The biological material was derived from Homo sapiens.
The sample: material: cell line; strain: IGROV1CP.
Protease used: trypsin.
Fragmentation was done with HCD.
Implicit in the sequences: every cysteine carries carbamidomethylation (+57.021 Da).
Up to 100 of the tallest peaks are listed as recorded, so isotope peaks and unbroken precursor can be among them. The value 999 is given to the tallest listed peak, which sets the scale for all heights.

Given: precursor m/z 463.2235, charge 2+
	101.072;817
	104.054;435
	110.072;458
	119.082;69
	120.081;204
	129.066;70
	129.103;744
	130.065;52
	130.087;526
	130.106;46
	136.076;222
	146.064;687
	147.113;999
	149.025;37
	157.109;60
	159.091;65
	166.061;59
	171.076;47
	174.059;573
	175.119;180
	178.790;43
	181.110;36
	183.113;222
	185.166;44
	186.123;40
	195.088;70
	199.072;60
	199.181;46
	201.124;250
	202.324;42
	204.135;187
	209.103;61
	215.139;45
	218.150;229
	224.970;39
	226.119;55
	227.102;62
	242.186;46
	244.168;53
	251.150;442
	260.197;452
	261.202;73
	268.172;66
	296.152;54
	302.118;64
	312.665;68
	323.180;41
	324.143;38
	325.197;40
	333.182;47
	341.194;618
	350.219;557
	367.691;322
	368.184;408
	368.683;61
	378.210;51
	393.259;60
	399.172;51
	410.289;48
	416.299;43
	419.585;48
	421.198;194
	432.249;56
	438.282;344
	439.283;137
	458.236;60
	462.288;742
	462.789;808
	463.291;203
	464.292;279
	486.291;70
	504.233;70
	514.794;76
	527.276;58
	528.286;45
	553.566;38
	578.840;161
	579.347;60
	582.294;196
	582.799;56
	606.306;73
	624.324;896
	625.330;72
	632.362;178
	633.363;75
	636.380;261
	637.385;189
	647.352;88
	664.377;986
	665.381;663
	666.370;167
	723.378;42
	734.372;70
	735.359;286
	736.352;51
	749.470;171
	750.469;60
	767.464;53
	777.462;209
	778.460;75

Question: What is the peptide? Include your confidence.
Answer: [Acetyl]-MQPWHGK (near certain)

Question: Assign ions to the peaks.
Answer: imm. Q = 101.072, imm. M = 104.054, imm. H = 110.072, y1-H2O = 129.103, y1-NH3 = 130.087, y1-H2O isotope = 130.106, a1 = 146.064, y1 = 147.113, imm. W = 159.091, b1 = 174.059, y2-H2O = 186.123, y2 = 204.135, b2 = 302.118, y5++ = 312.665, y3-H2O = 323.180, y3 = 341.194, y6-NH3++ = 368.184, y6-NH3++ isotope = 368.683, b3 = 399.172, int(PWH) = 421.198, y4 = 527.276, y5 = 624.324, y5 isotope = 625.330, y6-NH3 = 735.359